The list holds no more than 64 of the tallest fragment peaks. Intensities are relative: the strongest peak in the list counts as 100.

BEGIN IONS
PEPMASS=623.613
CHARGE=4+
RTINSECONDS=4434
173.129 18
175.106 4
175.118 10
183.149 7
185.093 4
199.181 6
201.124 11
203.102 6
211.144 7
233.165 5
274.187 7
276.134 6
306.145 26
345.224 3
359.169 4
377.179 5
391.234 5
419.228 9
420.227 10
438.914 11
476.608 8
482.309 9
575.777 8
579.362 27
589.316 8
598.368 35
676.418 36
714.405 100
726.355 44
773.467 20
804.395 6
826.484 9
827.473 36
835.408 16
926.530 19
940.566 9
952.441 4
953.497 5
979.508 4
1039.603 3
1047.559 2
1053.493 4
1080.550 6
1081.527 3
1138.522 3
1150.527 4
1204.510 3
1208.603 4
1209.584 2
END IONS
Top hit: DYRLQQLALGRLPPPPPPPLPR, strong, 90%
Formula: C116H187N33O28 | Theoretical neutral mass: 2490.4223 Da | Intensity explained: 38% | Bonds covered: 8 of 21 | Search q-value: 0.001 | From protein: RNA-binding protein 15 (Rbm15, Q0VBL3) | Location: 303-324 | Organism: Mus musculus | Neutral mass: 2490.423 Da | Order not fixed by the main ion series: D1-Q6, L7-R11, P19-P21
Explained peaks: y1 = 175.118, b11+++ = 438.914, b12+++ = 476.608, y4 = 482.309, y5 = 579.362, y6 = 676.418, b12++ = 714.405, y7 = 773.467, b6 = 804.395

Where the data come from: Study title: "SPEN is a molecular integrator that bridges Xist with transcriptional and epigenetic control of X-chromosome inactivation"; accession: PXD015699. The sample comes from Mus musculus. Conditions of this sample: material: nuclear extract; extract: GFP-trap immunoprecipitate. Proteins were digested with trypsin. Recorded with HCD fragmentation (instrument: Q Exactive HF-X).